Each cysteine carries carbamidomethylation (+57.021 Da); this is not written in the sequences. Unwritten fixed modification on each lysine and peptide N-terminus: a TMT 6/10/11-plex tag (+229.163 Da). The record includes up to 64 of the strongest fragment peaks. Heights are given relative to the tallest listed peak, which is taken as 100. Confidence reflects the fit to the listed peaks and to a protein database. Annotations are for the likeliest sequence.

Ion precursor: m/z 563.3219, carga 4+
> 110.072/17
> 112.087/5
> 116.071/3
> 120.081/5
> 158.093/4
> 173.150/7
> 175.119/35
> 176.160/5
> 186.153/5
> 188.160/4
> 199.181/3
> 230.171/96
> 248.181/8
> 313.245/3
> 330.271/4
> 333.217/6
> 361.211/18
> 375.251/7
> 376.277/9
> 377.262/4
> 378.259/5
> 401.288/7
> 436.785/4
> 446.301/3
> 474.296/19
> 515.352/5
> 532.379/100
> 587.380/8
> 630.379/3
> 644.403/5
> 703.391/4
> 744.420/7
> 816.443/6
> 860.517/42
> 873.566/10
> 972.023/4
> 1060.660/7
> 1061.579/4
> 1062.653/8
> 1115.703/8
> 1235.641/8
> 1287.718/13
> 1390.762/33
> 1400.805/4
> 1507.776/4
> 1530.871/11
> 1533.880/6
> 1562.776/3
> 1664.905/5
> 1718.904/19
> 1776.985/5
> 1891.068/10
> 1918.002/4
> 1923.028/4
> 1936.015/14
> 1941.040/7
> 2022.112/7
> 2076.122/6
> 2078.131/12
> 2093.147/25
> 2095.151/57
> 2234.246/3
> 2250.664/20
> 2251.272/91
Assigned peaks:
ion	m/z
y1	175.119
y2	532.379
y5	860.517
y11	1776.985
b1	361.211
b2	474.296
b3	587.380
b4	644.403
b6	1115.703
b8	1390.762
b11	1718.904
y1-NH3	158.093
y2-NH3	515.352
y3-NH3	630.379
y4-NH3	744.420
a1	333.217
a2	446.301
immonium R-NH3	112.087
tag ion	230.171
Rank 1: MILGNKCDVNDKR
How sure: confident, 99%
Modified residues: only the fixed ones; Calculated mass: 2249.2593 Da; Explained intensity: 48%; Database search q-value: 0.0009; Taxon: Homo sapiens; Residues the ladder does not order: N5-K6, C7-D8, V9-D11

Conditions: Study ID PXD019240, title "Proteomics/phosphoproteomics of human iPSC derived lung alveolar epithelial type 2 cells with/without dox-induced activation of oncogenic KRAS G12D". Derived from Homo sapiens. Recorded for this sample: strain: iPSC line with NKX2-1 GFP and SFTPC tdTomato reporters; material: iPSC-derived alveolar epithelial type 2 cells; genotype: doxycycline-inducible KRAS G12D in AAVS1; extract: whole proteome; tmt mix: doxycycline vs vehicle. Protease: trypsin. The mass spectrometer used for acquisition was Q Exactive HF-X. Processing: isotope clusters collapsed and converted to charge 1; other peaks left as measured.